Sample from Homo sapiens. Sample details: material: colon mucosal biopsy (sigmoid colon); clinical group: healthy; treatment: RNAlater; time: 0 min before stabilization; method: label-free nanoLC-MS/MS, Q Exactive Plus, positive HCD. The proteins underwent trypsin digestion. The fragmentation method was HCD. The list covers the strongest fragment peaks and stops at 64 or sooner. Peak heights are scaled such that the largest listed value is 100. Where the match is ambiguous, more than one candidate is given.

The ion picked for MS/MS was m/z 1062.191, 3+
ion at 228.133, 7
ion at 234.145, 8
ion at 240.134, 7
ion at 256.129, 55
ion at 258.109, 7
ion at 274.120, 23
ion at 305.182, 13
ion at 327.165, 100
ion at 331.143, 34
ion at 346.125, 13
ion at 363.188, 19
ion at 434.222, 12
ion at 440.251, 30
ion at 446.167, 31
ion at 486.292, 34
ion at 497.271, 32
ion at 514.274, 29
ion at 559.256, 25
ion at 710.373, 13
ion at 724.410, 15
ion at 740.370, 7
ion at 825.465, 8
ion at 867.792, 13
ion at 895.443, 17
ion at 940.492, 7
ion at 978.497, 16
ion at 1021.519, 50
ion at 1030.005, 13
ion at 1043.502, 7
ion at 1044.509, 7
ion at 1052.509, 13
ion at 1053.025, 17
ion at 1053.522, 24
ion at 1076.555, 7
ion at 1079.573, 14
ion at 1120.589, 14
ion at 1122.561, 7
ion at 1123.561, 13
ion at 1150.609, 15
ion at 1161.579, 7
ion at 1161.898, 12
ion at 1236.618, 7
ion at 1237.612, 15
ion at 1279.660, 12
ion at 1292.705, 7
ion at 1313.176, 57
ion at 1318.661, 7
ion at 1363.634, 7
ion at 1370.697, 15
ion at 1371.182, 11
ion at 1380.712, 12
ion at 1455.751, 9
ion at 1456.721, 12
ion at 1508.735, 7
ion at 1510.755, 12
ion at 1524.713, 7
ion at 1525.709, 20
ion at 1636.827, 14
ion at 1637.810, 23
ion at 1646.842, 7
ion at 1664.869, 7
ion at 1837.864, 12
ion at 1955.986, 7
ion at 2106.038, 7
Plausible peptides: {"IC[Carbamidomethyl]GLDPTSTLGIYFEVVNQHNTPIPQGGR at M+1": "probable"}
Modified residues: carbamidomethylation on C2
Explained peaks: 514.274 = y_5, 724.410 = y_7, 825.465 = y_8, 1076.555 = y_10, 1318.661 = y_12, 1955.986 = y_17, 978.497 = y_17 2+, 1313.176 = y_24 2+, 1370.697 = y_25 2+, 1455.751 = y_27 2+, 274.120 = b_2, 331.143 = b_3, 559.256 = b_5